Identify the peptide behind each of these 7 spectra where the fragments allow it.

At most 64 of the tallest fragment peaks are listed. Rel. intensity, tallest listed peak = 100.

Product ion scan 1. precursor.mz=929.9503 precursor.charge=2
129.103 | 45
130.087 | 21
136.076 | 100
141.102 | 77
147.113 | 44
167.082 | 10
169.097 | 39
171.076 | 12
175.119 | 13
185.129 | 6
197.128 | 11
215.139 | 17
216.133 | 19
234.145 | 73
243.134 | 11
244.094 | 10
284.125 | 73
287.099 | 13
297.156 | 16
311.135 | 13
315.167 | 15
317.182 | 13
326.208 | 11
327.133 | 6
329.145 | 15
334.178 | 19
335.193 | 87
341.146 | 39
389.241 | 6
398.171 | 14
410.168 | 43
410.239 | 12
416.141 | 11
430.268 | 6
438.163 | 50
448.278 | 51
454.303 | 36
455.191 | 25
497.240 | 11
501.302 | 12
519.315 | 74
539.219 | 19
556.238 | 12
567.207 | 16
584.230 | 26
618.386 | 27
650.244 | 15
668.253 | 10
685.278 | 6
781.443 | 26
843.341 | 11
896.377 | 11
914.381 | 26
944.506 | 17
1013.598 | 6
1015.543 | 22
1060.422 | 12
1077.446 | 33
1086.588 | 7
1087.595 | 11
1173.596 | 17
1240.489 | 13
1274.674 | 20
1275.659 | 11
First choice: not identified

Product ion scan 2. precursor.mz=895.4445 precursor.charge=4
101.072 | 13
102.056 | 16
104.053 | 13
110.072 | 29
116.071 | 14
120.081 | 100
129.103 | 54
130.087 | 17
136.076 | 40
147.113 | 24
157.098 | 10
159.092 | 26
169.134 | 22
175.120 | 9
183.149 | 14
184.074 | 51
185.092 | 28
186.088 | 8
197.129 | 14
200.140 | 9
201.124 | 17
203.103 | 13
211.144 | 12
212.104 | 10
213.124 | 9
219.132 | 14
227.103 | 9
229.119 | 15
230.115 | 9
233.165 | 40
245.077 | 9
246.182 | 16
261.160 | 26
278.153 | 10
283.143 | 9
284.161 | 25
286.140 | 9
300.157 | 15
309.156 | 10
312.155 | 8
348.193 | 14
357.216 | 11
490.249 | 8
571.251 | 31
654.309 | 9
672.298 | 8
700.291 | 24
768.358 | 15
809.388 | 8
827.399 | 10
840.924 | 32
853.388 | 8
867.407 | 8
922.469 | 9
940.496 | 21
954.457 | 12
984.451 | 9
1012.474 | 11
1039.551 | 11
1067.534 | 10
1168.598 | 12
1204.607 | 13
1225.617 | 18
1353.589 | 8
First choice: not identified

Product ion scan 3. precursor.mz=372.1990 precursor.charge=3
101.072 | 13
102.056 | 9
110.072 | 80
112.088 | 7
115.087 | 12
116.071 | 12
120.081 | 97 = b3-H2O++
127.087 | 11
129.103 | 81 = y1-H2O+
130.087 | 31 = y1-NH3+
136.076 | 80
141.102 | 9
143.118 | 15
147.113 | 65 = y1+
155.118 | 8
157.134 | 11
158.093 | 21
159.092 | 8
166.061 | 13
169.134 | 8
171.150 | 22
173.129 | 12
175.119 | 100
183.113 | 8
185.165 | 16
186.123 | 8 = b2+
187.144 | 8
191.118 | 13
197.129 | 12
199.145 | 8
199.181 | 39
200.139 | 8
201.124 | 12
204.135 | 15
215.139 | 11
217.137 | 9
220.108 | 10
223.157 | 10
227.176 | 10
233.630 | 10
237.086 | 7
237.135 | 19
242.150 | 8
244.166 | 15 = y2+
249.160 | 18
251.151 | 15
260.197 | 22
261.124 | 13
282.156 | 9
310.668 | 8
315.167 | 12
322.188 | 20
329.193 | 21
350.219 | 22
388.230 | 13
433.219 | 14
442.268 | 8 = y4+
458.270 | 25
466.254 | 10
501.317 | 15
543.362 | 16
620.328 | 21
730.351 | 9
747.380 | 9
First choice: KGATNNSTPPK - possible, 50%; something else - possible, 50%

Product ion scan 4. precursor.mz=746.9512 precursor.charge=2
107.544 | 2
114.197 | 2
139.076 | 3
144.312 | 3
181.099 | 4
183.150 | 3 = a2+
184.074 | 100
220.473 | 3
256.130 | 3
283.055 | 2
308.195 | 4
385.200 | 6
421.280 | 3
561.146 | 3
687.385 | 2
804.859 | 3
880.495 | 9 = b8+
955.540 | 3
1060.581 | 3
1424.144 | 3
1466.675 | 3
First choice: LPNGQIRTLPQKK - unlikely, 30%; something else - likely, 70%

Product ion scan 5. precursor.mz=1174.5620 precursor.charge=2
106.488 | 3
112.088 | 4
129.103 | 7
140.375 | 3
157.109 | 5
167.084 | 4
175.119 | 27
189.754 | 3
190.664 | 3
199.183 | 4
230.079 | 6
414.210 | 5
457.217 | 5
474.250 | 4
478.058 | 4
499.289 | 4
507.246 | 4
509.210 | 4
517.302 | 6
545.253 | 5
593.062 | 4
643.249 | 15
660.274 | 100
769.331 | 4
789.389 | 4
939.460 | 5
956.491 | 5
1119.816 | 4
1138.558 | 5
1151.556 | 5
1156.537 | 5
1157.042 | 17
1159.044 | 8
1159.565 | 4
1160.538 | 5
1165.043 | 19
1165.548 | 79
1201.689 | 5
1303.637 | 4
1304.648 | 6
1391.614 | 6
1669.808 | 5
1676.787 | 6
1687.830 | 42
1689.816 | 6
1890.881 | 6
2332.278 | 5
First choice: none found

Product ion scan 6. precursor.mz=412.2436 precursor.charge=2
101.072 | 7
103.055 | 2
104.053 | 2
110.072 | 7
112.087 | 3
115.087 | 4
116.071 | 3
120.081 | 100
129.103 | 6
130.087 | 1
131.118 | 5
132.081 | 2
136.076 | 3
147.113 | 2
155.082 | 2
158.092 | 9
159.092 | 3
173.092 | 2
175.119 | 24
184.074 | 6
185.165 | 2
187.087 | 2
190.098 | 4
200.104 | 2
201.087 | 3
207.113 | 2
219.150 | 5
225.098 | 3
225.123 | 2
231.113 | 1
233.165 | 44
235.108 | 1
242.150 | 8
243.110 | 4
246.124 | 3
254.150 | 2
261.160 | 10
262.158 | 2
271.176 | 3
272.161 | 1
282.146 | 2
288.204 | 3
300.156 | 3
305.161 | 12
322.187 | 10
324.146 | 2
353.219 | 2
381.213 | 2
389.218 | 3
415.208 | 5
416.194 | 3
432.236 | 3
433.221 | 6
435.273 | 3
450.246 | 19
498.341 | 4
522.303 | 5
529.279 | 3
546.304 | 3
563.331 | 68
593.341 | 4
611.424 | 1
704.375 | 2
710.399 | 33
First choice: no confident match

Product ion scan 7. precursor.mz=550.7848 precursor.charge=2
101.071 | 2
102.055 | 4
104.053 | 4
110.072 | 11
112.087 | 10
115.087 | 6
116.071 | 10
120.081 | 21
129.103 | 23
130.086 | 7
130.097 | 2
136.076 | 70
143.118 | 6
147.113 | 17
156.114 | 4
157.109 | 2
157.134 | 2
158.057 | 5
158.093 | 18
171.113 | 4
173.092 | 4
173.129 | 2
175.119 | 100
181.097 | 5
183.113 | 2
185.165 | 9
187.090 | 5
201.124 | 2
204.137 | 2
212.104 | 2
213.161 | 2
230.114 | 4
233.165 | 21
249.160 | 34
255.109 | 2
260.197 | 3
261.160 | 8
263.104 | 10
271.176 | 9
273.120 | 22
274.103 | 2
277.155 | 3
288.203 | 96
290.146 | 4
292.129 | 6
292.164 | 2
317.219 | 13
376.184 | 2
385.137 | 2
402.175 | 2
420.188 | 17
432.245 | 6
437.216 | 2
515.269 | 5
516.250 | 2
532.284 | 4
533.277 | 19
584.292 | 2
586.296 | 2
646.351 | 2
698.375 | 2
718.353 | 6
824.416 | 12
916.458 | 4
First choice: unknown

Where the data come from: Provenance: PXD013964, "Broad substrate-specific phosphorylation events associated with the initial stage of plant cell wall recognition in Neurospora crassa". Source species: Neurospora crassa. Sample details: strain: FGSC 2489; genotype: wild type; medium: Vogel's salts, pre-grown on 2% sucrose; treatment: D-galacturonic acid + L-rhamnose; dose: 1 mM each; time: 2 minute. Proteolytic enzyme: trypsin. Instrument = Q Exactive.